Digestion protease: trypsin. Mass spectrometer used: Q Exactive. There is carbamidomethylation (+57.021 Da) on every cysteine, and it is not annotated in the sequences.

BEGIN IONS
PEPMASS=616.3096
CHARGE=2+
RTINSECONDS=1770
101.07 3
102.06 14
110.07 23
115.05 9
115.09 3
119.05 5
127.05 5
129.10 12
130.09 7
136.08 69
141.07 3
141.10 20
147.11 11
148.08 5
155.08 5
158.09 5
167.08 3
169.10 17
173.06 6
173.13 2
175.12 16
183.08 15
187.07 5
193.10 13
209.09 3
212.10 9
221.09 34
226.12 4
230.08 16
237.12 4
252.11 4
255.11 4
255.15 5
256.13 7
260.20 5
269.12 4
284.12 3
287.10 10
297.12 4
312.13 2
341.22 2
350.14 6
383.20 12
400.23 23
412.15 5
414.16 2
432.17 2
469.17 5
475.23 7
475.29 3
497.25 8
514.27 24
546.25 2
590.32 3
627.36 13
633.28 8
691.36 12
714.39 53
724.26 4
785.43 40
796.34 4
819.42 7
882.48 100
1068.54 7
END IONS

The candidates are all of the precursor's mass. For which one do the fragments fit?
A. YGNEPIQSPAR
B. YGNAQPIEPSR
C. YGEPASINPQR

Option C. Count the b and y ions that match: 3 for A, 3 for B and 10 for C.

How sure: 99%
Labelled peaks: 101.07 immonium Q, 102.06 immonium E, 136.08 immonium Y, 141.10 internal PA-CO, 158.09 y1-NH3, 169.10 internal PA, 175.12 y1, 187.07 internal GE, 193.10 a2, 212.10 internal NP, 221.09 b2, 226.12 internal PQ, 256.13 internal PAS, 284.12 internal GEP, 350.14 b3, 383.20 y3-NH3, 400.23 y3, 497.25 y4-NH3, 514.27 y4, 627.36 y5, 714.39 y6, 785.43 y7, 882.48 y8, 1068.54 y10